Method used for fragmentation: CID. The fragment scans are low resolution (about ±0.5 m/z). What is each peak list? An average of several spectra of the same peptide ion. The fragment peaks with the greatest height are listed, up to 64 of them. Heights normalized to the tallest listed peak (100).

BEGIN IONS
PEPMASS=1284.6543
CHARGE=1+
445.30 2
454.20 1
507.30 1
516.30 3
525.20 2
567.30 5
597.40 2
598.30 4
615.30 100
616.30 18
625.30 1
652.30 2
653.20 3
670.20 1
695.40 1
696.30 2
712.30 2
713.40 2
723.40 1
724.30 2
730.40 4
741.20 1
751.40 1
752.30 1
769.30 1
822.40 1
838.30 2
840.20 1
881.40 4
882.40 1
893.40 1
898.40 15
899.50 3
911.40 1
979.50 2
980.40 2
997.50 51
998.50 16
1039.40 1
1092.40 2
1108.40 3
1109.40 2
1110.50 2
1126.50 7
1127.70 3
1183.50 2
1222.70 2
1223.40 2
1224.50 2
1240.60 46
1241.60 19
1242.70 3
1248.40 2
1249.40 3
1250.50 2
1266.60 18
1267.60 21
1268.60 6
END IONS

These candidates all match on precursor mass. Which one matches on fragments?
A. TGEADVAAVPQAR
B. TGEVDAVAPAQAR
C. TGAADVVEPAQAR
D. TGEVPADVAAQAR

Best fit: D

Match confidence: near certain, 99%
Fragment assignments:
- 615.30: y6
- 898.40: y9 +PAD
- 997.50: y10 +V
- 1126.50: y11 +E
- 652.30: b7-H2O
- 1266.60: prec-H2O
- 1267.60: prec-NH3
- 616.30: y6 isotope
- 899.50: y9 isotope
- 998.50: y10 isotope
- 1127.70: y11 isotope